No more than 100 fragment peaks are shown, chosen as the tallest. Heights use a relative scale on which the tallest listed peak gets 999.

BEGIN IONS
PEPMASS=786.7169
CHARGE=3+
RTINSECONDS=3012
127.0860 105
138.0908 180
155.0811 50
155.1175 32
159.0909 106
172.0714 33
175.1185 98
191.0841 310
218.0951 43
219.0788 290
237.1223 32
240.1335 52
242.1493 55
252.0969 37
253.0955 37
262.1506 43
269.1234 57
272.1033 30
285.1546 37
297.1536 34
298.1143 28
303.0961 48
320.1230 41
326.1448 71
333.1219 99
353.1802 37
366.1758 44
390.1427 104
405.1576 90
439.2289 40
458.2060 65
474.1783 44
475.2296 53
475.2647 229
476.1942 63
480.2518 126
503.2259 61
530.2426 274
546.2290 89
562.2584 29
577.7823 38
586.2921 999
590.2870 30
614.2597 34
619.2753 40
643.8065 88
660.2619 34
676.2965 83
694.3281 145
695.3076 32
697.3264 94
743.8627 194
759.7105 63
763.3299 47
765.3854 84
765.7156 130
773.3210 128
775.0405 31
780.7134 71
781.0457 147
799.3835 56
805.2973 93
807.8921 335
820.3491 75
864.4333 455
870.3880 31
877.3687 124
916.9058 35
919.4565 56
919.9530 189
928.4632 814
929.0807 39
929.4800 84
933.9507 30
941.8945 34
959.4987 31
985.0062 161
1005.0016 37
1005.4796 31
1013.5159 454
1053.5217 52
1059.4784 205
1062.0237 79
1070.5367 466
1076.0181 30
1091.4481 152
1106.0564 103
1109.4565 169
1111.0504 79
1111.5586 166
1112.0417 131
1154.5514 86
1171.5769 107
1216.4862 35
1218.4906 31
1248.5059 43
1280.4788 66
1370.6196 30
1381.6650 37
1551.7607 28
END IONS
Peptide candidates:
- M[+15.9949]ANGIQLQVTDPDRNVDTAQR	99%
Chemical formula: C95H160N32O36S | Calculated monoisotopic mass: 2357.1394 Da | Share of listed intensity explained: 65% | Protein: Uncharacterized protein (NVIE_016740, A0A060HS03) | Position in protein: 341-361 | Measured neutral mass: 2357.129 Da | Residues whose order the peaks leave open: P12-D13, R14-V16, T18-Q20
Peak assignments: {"155.0811": "b2-CH4SO", "172.0714": "internal NG", "175.1185": "y1", "191.0841": "a2", "219.0788": "b2", "242.1493": "internal IQ", "269.1234": "b3-CH4SO", "285.1546": "internal NGI", "326.1448": "b4-CH4SO", "333.1219": "b3", "390.1427": "b4", "439.2289": "b5-CH4SO", "475.2296": "a5", "475.2647": "y4", "480.2518": "y8(2+)", "503.2259": "b5", "577.7823": "y10-NH3(2+)", "586.2921": "y10(2+)", "590.2870": "y5", "614.2597": "b6-NH3", "643.8065": "y11(2+)", "694.3281": "y12(2+)", "697.3264": "internal PDRNVD", "743.8627": "y13(2+)", "765.3854": "precursor-CH4SO(3+)", "765.7156": "precursor-CH4SO(3+)+i", "780.7134": "precursor-H2O(3+)", "781.0457": "precursor-NH3(3+)", "799.3835": "y14-NH3(2+)", "807.8921": "y14(2+)", "864.4333": "y15(2+)", "919.4565": "y16-H2O(2+)", "919.9530": "y16-NH3(2+)", "928.4632": "y16(2+)", "959.4987": "y8", "985.0062": "y17(2+)", "1005.0016": "y18-NH3(2+)", "1013.5159": "y18(2+)", "1062.0237": "y19-NH3(2+)", "1070.5367": "y19(2+)", "1106.0564": "y20(2+)", "1154.5514": "y10-NH3", "1171.5769": "y10", "1370.6196": "y12-NH3"}

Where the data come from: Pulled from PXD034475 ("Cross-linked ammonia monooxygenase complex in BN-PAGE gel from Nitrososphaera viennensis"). This one is from Nitrososphaera viennensis EN76. Experimental condition: strain: EN76; material: membrane protein complex (ammonia monooxygenase band); treatment: DSSO cross-linking; medium: freshwater medium with ammonium chloride and pyruvate, continuous culture; extract: DDM membrane extract, BN-PAGE band 7. Digested with trypsin. Measured on Q Exactive HF (HCD).